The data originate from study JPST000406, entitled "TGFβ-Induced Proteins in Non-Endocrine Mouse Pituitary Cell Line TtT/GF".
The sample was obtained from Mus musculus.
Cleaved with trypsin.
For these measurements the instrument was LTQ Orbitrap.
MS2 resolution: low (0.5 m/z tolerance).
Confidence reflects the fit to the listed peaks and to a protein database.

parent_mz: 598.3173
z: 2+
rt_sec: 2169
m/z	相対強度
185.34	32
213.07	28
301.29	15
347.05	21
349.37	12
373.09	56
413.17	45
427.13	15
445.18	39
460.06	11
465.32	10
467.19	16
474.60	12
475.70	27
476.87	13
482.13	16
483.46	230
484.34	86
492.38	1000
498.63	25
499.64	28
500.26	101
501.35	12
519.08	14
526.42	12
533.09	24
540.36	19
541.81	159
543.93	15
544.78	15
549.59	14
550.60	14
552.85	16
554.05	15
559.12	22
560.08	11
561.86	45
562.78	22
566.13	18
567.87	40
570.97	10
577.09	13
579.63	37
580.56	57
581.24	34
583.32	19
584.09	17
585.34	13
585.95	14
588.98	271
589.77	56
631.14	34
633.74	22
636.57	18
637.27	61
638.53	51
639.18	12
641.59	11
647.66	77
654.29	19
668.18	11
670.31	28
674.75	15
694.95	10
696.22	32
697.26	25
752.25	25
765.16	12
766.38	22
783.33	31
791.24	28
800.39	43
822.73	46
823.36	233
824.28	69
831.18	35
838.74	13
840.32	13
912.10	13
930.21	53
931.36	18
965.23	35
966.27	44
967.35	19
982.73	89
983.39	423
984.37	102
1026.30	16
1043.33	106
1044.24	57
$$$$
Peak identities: 213.07 b2; 373.09 b3; 413.17 y3; 492.38 y8++; 500.26 y4; 501.35 y4 isotope; 541.81 y9++; 559.12 b5; 560.08 b5 isotope; 588.98 p-H2O++; 637.27 y5; 696.22 b6; 766.38 y6; 783.33 b7; 823.36 y7; 824.28 y7 isotope; 930.21 b8; 931.36 b8 isotope; 966.27 y8-NH3; 967.35 y8-NH3 isotope; 983.39 y8; 984.37 y8 isotope; 1043.33 b9; 1044.24 b9 isotope
Best hit: LVC[Carbamidomethyl]GEHSFIK[Label:13C(6)] 99%
Molecular formula: C47[13C]6H84N14O15S
Precursor error: +3.2 ppm
Bonds covered: 9 of 9
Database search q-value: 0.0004
Protein: Interferon-activable protein 204 (Ifi204, P0DOV2)
Location: 402-411
Taxon: Mus musculus
Observed mass: 1194.620 Da
Residues whose order the peaks leave open: none